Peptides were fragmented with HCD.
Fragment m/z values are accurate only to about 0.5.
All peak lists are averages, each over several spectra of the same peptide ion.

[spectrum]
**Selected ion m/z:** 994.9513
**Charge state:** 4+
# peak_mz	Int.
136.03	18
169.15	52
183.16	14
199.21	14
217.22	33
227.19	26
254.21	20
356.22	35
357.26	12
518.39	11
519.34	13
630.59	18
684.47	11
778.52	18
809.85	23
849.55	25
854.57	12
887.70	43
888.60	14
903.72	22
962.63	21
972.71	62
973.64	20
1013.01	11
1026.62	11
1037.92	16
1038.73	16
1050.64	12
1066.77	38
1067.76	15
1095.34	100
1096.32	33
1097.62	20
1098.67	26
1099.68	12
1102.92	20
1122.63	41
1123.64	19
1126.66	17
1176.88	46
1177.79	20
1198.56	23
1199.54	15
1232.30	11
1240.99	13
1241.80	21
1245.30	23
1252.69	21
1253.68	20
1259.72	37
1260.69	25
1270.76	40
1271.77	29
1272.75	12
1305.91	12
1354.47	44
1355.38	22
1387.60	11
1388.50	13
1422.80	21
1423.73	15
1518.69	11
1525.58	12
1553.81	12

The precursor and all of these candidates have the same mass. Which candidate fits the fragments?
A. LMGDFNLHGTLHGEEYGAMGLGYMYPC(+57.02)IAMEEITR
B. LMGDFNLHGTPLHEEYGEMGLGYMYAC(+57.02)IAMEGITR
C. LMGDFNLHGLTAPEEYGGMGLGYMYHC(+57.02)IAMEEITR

C, sequence LMGDFNLHGLTAPEEYGGMGLGYMYHC(+57.02)IAMEEITR. A count of matched b and y ions gives 11 for A, 8 for B and 25 for C.

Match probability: 0.99
Peak identities: a2 = 217.22 | b2-H2O = 227.19 | y4 = 518.39 | y10^2 = 630.59 | b13^2 = 684.47 | y6 = 778.52 | y7 = 849.55 | y14^2 = 887.70 | y8 = 962.63 | y16^2 = 972.71 | y18^2 = 1066.77 | y19^2 = 1095.34 | b10 = 1098.67 | b10 13C = 1099.68 | b21^2 = 1102.92 | y9 = 1122.63 | y9 13C = 1123.64 | y20^2 = 1176.88 | y21-H2O^2 = 1232.30 | y33^3 = 1245.30 | b12-H2O = 1252.69 | y10 = 1259.72 | y10 13C = 1260.69 | b12 = 1270.76 | b12 13C = 1271.77 | y22^2 = 1305.91 | y23^2 = 1354.47 | y11 = 1422.80 | y11 13C = 1423.73 | y27^2 = 1525.58 | y12 = 1553.81